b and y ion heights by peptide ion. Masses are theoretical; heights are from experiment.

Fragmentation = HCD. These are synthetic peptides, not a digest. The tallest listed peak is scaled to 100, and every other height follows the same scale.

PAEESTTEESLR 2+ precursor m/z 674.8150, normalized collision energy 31
	169.097 = 90 = b2
	175.119 = 12 = y1
	288.203 = 3 = y2
	298.140 = 61 = b3
	375.235 = 16 = y3
	427.182 = 45 = b4
	504.278 = 20 = y4
	514.214 = 10 = b5
	615.262 = 3 = b6
	626.289 = 2 = y11^2+
	633.320 = 21 = y5
	734.368 = 39 = y6
	835.416 = 45 = y7
	845.352 = 2 = b8
	922.448 = 93 = y8
	974.395 = 2 = b9
	1051.490 = 63 = y9
	1180.533 = 100 = y10
	1251.570 = 69 = y11

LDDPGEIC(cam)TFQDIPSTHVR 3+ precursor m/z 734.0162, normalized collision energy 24
	175.119 = 3 = y1
	229.118 = 16 = b2
	274.187 = 2 = y2
	344.145 = 28 = b3
	348.693 = 34 = y6^2+
	405.235 = 9 = y7^2+
	411.246 = 2 = y3
	441.198 = 2 = b4
	498.219 = 2 = b5
	512.294 = 1 = y4
	526.778 = 3 = y9^2+
	599.326 = 5 = y5
	600.312 = 4 = y10^2+
	627.262 = 15 = b6
	650.836 = 3 = y11^2+
	696.379 = 100 = y6
	730.851 = 17 = y12^2+
	740.346 = 14 = b7
	787.393 = 19 = y13^2+
	809.463 = 8 = y7
	851.914 = 5 = y14^2+
	880.425 = 13 = y15^2+
	900.377 = 3 = b8
	924.490 = 12 = y8
	928.952 = 71 = y16^2+
	986.465 = 25 = y17^2+
	1001.424 = 3 = b9
	1043.979 = 13 = y18^2+
	1052.548 = 7 = y9
	1148.493 = 3 = b10
	1199.617 = 3 = y10
	1276.551 = 2 = b11
	1300.664 = 2 = y11
	1391.578 = 9 = b12
	1460.695 = 2 = y12
	1504.662 = 2 = b13

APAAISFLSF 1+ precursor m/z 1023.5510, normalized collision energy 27
	169.097 = 14 = b2
	240.134 = 60 = b3
	253.118 = 7 = y2
	311.171 = 77 = b4
	366.202 = 4 = y3
	424.255 = 100 = b5
	511.287 = 37 = b6
	600.303 = 4 = y5
	658.356 = 78 = b7
	713.387 = 4 = y6
	771.440 = 75 = b8
	858.472 = 27 = b9
	952.514 = 6 = y9

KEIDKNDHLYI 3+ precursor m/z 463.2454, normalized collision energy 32
	132.102 = 90 = y1
	258.145 = 15 = b2
	295.165 = 63 = y2
	371.229 = 18 = b3
	422.214 = 3 = b7^2+
	451.740 = 1 = y7^2+
	486.256 = 25 = b4
	490.743 = 100 = b8^2+
	509.254 = 1 = y8^2+
	545.308 = 3 = y4
	547.285 = 81 = b9^2+
	614.351 = 6 = b5
	628.817 = 15 = b10^2+
	660.335 = 1 = y5
	774.378 = 3 = y6
	843.421 = 7 = b7
	980.480 = 7 = b8
	1017.500 = 3 = y8

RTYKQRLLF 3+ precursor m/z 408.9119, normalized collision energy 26
	166.086 = 52 = y1
	258.156 = 5 = b2
	275.161 = 2 = b4^2+
	279.170 = 6 = y2
	338.711 = 1 = y5^2+
	339.190 = 1 = b5^2+
	402.758 = 3 = y6^2+
	417.241 = 18 = b6^2+
	421.219 = 22 = b3
	473.783 = 28 = b7^2+
	530.325 = 100 = b8^2+
	548.355 = 11 = y4
	549.314 = 10 = b4
	676.414 = 26 = y5
	804.509 = 2 = y6

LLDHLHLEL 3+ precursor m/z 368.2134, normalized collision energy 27
	132.102 = 81 = y1
	227.175 = 10 = b2
	261.145 = 9 = y2
	342.202 = 6 = b3
	365.206 = 100 = b6^2+
	374.229 = 4 = y3
	381.219 = 17 = y6^2+
	421.748 = 12 = b7^2+
	438.732 = 20 = y7^2+
	479.261 = 29 = b4
	486.269 = 33 = b8^2+
	495.274 = 24 = y8^2+
	511.287 = 13 = y4
	592.345 = 26 = b5
	624.372 = 6 = y5
	729.404 = 100 = b6
	761.430 = 7 = y6
	842.488 = 6 = b7
	876.457 = 13 = y7

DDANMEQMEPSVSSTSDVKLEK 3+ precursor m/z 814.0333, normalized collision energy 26
	147.113 = 6 = y1
	231.061 = 33 = b2
	276.155 = 3 = y2
	302.098 = 23 = b3
	389.239 = 5 = y3
	416.141 = 37 = b4
	460.258 = 4 = y8^2+
	503.774 = 3 = y9^2+
	517.334 = 6 = y4
	547.182 = 29 = b5
	547.290 = 13 = y10^2+
	596.825 = 4 = y11^2+
	616.403 = 9 = y5
	640.341 = 2 = y12^2+
	676.224 = 8 = b6
	688.867 = 100 = y13^2+
	731.430 = 3 = y6
	753.388 = 30 = y14^2+
	804.283 = 6 = b7
	818.462 = 11 = y7
	818.909 = 60 = y15^2+
	882.938 = 58 = y16^2+
	919.509 = 8 = y8
	935.323 = 6 = b8
	947.459 = 85 = y17^2+
	1006.542 = 12 = y9
	1012.979 = 51 = y18^2+
	1064.366 = 4 = b9
	1070.001 = 32 = y19^2+
	1093.573 = 42 = y10
	1105.519 = 9 = y20^2+
	1192.642 = 4 = y11
	1279.674 = 5 = y12
	1376.727 = 60 = y13
	1505.769 = 8 = y14
	1636.810 = 2 = y15

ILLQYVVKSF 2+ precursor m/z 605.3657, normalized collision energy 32
	166.086 = 14 = y1
	227.175 = 100 = b2
	253.118 = 19 = y2
	340.259 = 11 = b3
	381.213 = 57 = y3
	480.282 = 31 = y4
	579.350 = 18 = y5
	742.413 = 50 = y6
	870.472 = 19 = y7
	983.556 = 40 = y8
	1096.640 = 7 = y9

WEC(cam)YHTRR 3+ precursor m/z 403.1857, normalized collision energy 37
	175.119 = 100 = y1
	285.167 = 12 = y4^2+
	366.699 = 16 = y5^2+
	432.268 = 8 = y3
	446.714 = 28 = y6^2+
	511.235 = 39 = y7^2+
	569.327 = 7 = y4

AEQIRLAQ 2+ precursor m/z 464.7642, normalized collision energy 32
	147.076 = 39 = y1
	201.087 = 39 = b2
	218.114 = 12 = y2
	299.669 = 4 = b5^2+
	329.146 = 10 = b3
	364.724 = 1 = y6^2+
	487.299 = 36 = y4
	598.331 = 19 = b5
	600.383 = 61 = y5
	711.415 = 41 = b6
	728.441 = 100 = y6
	782.452 = 16 = b7
	857.484 = 6 = y7

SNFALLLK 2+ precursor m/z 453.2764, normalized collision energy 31
	147.113 = 46 = y1
	202.082 = 100 = b2
	260.197 = 61 = y2
	349.151 = 10 = b3
	352.739 = 4 = y6^2+
	373.281 = 43 = y3
	420.188 = 3 = b4
	486.365 = 75 = y4
	533.272 = 3 = b5
	557.402 = 66 = y5
	704.471 = 86 = y6
	818.513 = 6 = y7

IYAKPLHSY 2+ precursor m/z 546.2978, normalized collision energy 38
	182.081 = 23 = y1
	269.113 = 24 = y2
	277.155 = 37 = b2
	308.658 = 2 = y5^2+
	372.706 = 4 = y6^2+
	406.172 = 88 = y3
	408.224 = 6 = y7^2+
	489.756 = 6 = y8^2+
	519.256 = 10 = y4
	573.340 = 7 = b5
	616.309 = 100 = y5
	686.424 = 3 = b6
	744.404 = 24 = y6
	815.441 = 34 = y7
	823.482 = 3 = b7
	978.504 = 17 = y8